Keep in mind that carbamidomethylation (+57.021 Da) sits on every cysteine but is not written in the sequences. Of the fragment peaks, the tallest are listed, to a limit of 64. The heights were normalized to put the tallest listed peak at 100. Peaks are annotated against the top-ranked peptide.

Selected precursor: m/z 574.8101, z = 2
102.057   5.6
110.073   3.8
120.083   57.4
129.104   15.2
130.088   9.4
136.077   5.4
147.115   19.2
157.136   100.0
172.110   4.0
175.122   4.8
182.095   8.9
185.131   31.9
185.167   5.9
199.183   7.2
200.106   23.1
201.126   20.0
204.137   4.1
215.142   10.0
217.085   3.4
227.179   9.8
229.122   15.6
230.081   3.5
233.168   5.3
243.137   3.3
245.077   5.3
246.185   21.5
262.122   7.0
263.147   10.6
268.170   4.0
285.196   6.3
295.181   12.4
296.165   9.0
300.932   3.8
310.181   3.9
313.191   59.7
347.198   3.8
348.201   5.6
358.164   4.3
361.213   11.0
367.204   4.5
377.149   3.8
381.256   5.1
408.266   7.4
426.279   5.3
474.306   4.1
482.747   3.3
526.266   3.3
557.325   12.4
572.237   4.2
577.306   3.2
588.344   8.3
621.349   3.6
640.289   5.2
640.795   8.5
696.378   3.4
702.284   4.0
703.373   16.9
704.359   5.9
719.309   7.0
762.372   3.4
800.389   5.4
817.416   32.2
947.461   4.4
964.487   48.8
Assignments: 147.115: y1, 246.185: y2, 361.213: y3, 588.344: y5, 703.373: y6, 817.416: y7, 964.487: y8, 482.747: y8(2+), 185.131: b2, 129.104: y1-18, 130.088: y1-17, 800.389: y7-17, 947.461: y8-17, 157.136: a2, 201.126: internal LD-28, 229.122: internal LD, 230.081: internal ND, 262.122: internal FN, 377.149: internal FND, 120.083: imm. F
Rank 1: AIFNDNLDVK (very high, 99%)
Molecular formula: C51H81N13O17
Monoisotopic mass: 1147.5873 Da
Intensity explained: 57%
Cleavages seen: 7 of 9
Observed mass: 1147.606 Da

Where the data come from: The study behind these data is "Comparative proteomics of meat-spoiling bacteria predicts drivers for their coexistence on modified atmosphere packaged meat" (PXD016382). Recorded for this sample: material: bacterial cells; medium: meat simulation medium; time: exponential growth phase. The proteins had been digested by trypsin. Spectra were acquired by HCD fragmentation; the instrument was Q Exactive HF-X.